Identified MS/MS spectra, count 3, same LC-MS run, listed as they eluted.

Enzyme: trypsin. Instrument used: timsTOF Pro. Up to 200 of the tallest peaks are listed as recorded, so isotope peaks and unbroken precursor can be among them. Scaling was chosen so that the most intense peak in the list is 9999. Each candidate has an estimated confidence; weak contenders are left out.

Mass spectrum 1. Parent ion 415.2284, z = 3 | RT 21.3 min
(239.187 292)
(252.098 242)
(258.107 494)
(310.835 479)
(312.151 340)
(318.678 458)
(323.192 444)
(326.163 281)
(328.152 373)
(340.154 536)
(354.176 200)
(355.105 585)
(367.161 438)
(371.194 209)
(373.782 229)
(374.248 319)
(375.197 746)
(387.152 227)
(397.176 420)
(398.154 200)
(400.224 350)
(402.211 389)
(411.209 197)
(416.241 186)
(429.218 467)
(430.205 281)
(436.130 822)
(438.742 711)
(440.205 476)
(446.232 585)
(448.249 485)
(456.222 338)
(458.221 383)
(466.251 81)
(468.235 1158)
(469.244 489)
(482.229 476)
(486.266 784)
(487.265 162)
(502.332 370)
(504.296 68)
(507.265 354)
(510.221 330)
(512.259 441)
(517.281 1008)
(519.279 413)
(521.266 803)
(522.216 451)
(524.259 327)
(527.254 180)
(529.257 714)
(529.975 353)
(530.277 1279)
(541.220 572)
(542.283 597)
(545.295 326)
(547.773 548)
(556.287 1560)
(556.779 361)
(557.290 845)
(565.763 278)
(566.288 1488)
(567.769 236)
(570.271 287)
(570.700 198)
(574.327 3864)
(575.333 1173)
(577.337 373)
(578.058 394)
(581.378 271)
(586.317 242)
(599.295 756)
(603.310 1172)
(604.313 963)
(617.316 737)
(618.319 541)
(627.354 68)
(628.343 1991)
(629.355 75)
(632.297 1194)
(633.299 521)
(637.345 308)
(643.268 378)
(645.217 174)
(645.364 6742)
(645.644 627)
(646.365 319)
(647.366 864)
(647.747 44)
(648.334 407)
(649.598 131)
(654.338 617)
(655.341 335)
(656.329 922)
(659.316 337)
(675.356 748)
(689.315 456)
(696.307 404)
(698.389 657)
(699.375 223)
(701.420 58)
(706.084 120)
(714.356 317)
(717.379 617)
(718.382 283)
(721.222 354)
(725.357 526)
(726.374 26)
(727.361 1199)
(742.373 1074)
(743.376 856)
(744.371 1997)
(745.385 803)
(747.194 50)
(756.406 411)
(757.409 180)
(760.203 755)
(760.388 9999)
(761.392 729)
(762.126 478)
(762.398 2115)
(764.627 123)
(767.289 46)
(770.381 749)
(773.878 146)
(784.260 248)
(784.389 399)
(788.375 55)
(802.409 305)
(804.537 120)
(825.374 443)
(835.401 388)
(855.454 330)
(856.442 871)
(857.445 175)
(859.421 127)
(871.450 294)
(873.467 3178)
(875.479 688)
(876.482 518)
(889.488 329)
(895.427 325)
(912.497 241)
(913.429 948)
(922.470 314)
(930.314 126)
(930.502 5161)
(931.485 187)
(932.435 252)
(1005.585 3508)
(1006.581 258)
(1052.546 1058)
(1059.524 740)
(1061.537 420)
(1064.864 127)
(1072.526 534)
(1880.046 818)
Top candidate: IAEGLDAAERAK
How sure: secure
Matched peaks:
internal AEG	258.107
y9^3	310.835
y6^2	323.192
b4	371.194
y3	374.248
y4-NH3	486.266
y4-NH3 13C	487.265
y10-H2O^2	521.266
y10^2	530.277
y11-H2O^2	556.779
y5	574.327
y5 13C	575.333
b6	599.295
y6-H2O	627.354
y6-NH3	628.343
y6	645.364
y6 13C	646.365
y7-H2O	742.373
y7-H2O 13C	743.376
y7	760.388
y7 13C	761.392
y8-H2O	855.454
y8-NH3	856.442
y8-NH3 13C	857.445
y8	873.467
y9-H2O	912.497
y9	930.502
y10	1059.524

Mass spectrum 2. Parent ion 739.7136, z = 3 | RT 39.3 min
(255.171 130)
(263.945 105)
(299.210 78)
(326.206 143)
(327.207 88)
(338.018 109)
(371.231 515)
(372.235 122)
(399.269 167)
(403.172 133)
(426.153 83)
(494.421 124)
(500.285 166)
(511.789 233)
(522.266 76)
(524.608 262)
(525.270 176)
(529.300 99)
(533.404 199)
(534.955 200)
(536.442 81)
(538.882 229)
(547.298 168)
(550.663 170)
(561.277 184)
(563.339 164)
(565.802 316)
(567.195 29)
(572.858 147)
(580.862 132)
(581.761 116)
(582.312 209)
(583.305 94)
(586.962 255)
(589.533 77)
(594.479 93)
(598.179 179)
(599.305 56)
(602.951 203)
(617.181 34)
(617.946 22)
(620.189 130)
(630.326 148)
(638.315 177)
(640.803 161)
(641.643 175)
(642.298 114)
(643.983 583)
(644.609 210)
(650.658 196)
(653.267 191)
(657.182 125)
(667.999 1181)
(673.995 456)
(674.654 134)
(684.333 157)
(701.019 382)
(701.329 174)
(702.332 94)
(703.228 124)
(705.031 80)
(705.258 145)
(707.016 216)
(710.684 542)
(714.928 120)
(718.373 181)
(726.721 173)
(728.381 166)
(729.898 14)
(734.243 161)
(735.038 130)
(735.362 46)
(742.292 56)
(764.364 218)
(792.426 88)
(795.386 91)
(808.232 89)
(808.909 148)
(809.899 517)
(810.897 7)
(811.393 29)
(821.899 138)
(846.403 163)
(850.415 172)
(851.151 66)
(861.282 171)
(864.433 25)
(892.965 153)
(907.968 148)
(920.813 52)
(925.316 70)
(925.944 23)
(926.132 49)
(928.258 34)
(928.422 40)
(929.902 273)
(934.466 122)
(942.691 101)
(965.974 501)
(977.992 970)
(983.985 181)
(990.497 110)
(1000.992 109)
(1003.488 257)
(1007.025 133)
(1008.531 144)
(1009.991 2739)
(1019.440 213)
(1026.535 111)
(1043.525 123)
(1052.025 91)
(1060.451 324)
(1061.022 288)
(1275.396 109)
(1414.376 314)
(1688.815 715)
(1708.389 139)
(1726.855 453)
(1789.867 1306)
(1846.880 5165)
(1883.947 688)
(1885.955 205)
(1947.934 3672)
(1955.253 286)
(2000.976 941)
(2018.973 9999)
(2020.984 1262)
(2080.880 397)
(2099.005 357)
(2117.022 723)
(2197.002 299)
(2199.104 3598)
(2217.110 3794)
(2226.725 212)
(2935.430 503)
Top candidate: VVATGTATLM[Oxidation]VDRRPTEPTDA
How sure: probable
Matched peaks:
b4	371.231
b4 13C	372.235
b6	529.300
b7-H2O	582.312
p-CH4SO^3	718.373
b17^2	907.968
y18-NH3^2	965.974
y19-CH4SO^2	977.992
y19-H2O^2	1000.992
b19^2	1007.025
y19^2	1009.991
y15	1688.815
y16	1789.867
y17	1846.880
y18-CH4SO	1883.947
y18	1947.934
y19-H2O	2000.976
y19	2018.973
p	2217.110

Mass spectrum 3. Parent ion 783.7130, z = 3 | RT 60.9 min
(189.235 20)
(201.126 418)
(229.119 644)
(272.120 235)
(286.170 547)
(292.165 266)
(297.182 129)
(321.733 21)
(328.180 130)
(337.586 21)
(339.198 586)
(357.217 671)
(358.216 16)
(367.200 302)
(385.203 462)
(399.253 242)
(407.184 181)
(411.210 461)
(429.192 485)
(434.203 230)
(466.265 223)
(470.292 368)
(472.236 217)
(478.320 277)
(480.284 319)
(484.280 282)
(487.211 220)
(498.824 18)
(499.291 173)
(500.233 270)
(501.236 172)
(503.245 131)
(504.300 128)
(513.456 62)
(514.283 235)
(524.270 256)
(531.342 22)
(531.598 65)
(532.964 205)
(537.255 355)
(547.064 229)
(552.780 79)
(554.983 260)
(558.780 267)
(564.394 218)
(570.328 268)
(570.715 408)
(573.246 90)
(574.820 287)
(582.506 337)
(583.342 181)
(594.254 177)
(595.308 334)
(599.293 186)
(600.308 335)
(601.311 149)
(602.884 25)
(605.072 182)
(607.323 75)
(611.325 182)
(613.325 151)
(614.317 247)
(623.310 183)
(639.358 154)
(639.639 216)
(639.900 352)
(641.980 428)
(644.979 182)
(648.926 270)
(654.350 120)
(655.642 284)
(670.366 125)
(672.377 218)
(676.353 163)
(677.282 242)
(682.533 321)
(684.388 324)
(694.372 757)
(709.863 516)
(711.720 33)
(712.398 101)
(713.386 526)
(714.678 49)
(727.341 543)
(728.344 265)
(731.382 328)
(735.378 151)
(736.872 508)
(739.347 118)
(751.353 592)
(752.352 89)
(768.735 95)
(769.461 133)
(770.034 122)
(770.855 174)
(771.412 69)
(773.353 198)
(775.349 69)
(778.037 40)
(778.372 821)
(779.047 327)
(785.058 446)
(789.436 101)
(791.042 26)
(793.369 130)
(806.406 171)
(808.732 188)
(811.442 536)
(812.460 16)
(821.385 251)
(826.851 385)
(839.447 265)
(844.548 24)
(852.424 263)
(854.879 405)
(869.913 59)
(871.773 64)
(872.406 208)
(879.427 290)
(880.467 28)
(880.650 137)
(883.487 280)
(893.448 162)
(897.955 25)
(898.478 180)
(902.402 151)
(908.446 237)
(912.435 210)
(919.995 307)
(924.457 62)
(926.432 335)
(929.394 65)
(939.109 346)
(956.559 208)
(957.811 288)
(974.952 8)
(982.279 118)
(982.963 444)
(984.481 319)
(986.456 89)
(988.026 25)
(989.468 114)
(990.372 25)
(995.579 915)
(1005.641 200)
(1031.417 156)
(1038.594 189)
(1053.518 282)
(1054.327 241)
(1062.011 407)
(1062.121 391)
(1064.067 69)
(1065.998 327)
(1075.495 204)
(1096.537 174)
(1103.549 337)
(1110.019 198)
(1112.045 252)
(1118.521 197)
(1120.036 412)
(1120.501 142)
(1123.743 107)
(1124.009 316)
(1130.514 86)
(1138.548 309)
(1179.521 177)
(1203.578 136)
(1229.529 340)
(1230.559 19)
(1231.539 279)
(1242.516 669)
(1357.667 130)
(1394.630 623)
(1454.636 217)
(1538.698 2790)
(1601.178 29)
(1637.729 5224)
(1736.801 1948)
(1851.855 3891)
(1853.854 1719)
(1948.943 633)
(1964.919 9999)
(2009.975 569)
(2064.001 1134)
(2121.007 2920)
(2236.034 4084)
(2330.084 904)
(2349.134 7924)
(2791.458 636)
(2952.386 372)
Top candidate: IDGVIDVVSGYTGGHQENPTYK
How sure: secure
Matched peaks:
a2	201.126
b2	229.119
internal DGV	272.120
y2-H2O	292.165
b4-H2O	367.200
b4	385.203
b5-H2O	480.284
y8-NH3^2	500.233
y9^2	537.255
b6-H2O	595.308
b6	613.325
b7-H2O	694.372
y6	751.353
y6 13C	752.352
p-NH3^3	778.037
b8	811.442
y7	879.427
b9-H2O	880.467
b9	898.478
b18-H2O^2	912.435
y17^2	926.432
y18^2	982.963
y21-NH3^2	1110.019
y21^2	1118.521
y10	1130.514
y11	1231.539
y12	1394.630
y14	1538.698
y15	1637.729
y16	1736.801
y17	1851.855
y18	1964.919
y19	2064.001
y20	2121.007
y21	2236.034